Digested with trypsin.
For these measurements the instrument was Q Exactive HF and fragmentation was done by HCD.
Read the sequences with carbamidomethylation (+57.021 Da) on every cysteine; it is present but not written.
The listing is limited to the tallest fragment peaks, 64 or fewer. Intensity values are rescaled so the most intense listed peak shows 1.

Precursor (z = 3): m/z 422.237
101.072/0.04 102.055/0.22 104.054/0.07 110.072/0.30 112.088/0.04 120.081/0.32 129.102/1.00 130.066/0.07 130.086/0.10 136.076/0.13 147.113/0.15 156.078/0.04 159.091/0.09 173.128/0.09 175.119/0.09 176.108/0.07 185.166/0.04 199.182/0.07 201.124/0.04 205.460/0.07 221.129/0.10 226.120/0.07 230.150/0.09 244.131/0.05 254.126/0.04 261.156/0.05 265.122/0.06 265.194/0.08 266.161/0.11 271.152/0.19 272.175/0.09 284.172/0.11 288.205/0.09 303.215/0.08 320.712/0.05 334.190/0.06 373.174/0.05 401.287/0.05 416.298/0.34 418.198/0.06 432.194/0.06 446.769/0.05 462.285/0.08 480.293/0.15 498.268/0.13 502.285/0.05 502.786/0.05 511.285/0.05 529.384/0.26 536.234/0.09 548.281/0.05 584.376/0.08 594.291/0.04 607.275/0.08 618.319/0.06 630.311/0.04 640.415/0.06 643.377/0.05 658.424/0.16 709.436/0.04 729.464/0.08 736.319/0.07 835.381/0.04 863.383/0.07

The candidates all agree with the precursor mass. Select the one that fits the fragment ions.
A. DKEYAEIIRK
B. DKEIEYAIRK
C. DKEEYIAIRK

Chosen: A (DKEYAEIIRK).

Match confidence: very strong
Explained peaks:
147.113: y1
303.215: y2
416.298: y3
529.384: y4
265.194: y4^2+
658.424: y5
729.464: y6
446.769: y7^2+
511.285: y8^2+
244.131: b2
373.174: b3
536.234: b4
607.275: b5
736.319: b6
129.102: y1-18
130.086: y1-17
640.415: y5-18
320.712: y5-18^2+
502.285: y8-18^2+
226.120: b2-18
102.055: imm(E)
112.088: imm(R-17)
136.076: imm(Y)
502.786: y8-18^2+ iso1